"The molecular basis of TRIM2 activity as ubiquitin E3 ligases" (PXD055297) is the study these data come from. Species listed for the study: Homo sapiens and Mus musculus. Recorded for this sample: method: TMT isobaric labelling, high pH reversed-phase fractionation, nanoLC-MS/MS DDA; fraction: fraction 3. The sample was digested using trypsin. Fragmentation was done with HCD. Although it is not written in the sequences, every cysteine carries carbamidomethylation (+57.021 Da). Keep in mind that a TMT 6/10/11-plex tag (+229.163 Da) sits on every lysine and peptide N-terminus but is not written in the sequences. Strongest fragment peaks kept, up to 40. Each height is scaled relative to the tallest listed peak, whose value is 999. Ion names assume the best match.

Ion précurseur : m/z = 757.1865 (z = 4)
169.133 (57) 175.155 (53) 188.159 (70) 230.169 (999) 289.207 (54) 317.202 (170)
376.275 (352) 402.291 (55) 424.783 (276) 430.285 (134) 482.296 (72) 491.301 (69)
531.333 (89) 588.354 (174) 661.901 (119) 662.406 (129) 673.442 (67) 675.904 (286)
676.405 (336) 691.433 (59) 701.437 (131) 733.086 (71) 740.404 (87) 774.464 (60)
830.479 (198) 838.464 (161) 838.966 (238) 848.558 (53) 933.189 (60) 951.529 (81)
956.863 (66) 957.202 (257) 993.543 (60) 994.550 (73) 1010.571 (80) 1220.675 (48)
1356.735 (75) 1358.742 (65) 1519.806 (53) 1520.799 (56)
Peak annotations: y1+ (376.275); y2+ (491.301); y3+ (848.558); y3++ (424.783); y4++ (482.296); y7+ (1220.675); y10++ (740.404); y12++ (838.464); b1+ (317.202); b2+ (430.285); b3+ (531.333); b4+ (588.354); b5+ (701.437); b6+ (830.479); b7+ (993.543); b8++ (675.904); a1+ (289.207); a2+ (402.291); a5+ (673.442); intact tag (230.169); b8++ M+1 (676.405); y12++ M+1 (838.966); b7+ M+1 (994.550)
Hits:
- SLTGIEYKPVSATGAEDKDK | firm
Mods: only the fixed ones
Share of listed intensity explained: 75%
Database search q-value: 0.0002
Protein match: Bifunctional glutamate/proline--tRNA ligase (Eprs1, Q8CGC7)
Protein positions: 944-963
Species: Mus musculus